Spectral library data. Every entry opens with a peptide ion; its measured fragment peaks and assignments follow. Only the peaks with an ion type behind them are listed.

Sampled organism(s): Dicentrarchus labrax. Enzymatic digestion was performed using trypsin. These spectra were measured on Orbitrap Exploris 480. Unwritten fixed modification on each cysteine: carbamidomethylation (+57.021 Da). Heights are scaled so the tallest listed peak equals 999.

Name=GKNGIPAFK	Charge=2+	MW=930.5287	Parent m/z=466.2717
m/z, 相対強度, 帰属
120.081, 103, immonium F
129.102, 999, y1-H2O
130.086, 93, y1-NH3
147.113, 164, y1
168.114, 18, b2-H2O
169.097, 132, b2-NH3
172.072, 46, NG internal
186.124, 292, b2
276.171, 23, y2-H2O
283.139, 35, b3-NH3
285.156, 67, NGI internal
294.181, 134, y2
300.168, 38, b3
316.166, 61, PAF internal
365.221, 31, y3
437.759, 36, y8²⁺
442.276, 22, a5
444.258, 24, y4-H2O
453.245, 33, b5-NH3
457.759, 40, precursor-NH3²⁺
462.271, 579, y4
470.271, 38, b5
575.354, 24, y5
621.337, 25, b7-NH3
632.377, 114, y6
638.363, 29, b7
729.396, 49, y7-NH3
746.420, 306, y7
785.435, 19, b8
//
Confidence in the match: 0.99